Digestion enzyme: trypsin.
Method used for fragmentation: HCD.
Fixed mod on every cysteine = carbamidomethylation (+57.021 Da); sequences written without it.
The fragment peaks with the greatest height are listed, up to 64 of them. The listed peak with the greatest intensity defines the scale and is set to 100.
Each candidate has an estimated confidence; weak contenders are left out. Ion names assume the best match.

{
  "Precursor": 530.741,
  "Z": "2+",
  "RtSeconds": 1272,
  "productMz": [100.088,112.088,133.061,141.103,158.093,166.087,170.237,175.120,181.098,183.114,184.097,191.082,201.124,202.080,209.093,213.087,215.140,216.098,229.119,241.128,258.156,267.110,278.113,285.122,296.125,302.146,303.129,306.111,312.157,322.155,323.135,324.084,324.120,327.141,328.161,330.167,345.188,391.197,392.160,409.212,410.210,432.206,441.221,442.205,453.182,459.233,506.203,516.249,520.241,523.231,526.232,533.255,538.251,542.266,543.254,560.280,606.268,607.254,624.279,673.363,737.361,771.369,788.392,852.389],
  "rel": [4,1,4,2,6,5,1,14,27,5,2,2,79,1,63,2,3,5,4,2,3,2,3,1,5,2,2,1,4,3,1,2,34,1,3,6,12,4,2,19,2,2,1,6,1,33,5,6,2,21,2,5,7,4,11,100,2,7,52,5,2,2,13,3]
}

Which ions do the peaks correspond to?
  175.120 y1 +R
  322.155 y2 +M(ox)
  523.231 y4 +NS
  624.279 y5 +T
  737.361 y6 +I
  852.389 y7 +D
  209.093 b2 +(pyro)-QP
  324.120 b3 +D
  538.251 b5 +IT
  158.093 y1-NH3
  258.156 y2-CH4SO
  345.188 y3-CH4SO
  392.160 y3-NH3
  459.233 y4-CH4SO
  506.203 y4-NH3
  560.280 y5-CH4SO
  606.268 y5-H2O
  607.254 y5-NH3
  673.363 y6-CH4SO
  788.392 y7-CH4SO
  191.082 b2-H2O
  306.111 b3-H2O
  520.241 b5-H2O
  181.098 a2
  296.125 a3
  201.124 int(DI-CO)
  213.087 int(PD)
  215.140 int(IT)
  216.098 int(TN)
  229.119 int(DI)
  285.122 int(TNS-H2O)
  303.129 int(TNS)
  312.157 int(DIT-H2O)
  330.167 int(DIT)
  112.088 Imm-R-NH3

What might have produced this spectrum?
1. (pyro)-QPDITNSM(ox)R, probability 0.99

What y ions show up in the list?
y1, y2, y4, y5, y6 and y7.